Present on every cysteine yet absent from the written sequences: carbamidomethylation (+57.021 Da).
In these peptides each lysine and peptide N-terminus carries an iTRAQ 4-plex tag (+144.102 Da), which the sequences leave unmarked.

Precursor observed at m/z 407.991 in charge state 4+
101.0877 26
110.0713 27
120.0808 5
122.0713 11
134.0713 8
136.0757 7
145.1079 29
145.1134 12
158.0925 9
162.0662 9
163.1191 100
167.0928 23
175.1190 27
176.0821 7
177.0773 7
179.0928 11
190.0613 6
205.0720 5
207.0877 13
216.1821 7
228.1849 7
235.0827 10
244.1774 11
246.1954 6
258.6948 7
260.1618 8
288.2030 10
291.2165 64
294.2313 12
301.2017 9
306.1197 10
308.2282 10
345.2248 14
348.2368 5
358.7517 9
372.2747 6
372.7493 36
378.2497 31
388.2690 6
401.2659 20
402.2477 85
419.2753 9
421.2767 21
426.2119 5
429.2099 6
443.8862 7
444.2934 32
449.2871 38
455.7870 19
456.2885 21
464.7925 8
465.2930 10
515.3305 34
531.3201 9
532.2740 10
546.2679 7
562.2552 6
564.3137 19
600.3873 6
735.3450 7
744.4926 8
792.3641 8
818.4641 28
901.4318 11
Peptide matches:
1. VKVEPSHDASK (prob. 99%)
Modified residues: only the fixed ones; Elemental formula: C63[13C]9H121N18[15N]3O21; Calculated mass: 1627.9259 Da; Explained intensity: 31%; Bonds covered: 10 of 10; Protein: Filamin-A (FLNA, P21333); Protein positions: 864-874; Protein's organism: Homo sapiens; Measured neutral mass: 1627.935 Da; Stretches of unproven order: none
Assigned peaks:
- H immonium, 110.07
- a1, 216.18
- b1, 244.18
- b2(2+), 258.69
- y1, 291.22
- b3(2+), 308.23
- b4(2+), 372.75
- y2, 378.25
- b5(2+), 421.28
- y3, 449.29
- b6-18(2+), 455.79
- b6-18(2+) M+1, 456.29
- b6(2+), 464.79
- y4, 564.31
- b4, 744.49

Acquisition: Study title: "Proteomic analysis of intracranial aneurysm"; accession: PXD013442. Material from Homo sapiens was analysed. Sample conditions: material: brain vessel tissue; groups in itraq mix: control and three intracranial aneurysm subgroups (pooled). Proteolysis: trypsin. Peptides were fragmented with HCD and the spectra were recorded on LTQ Orbitrap.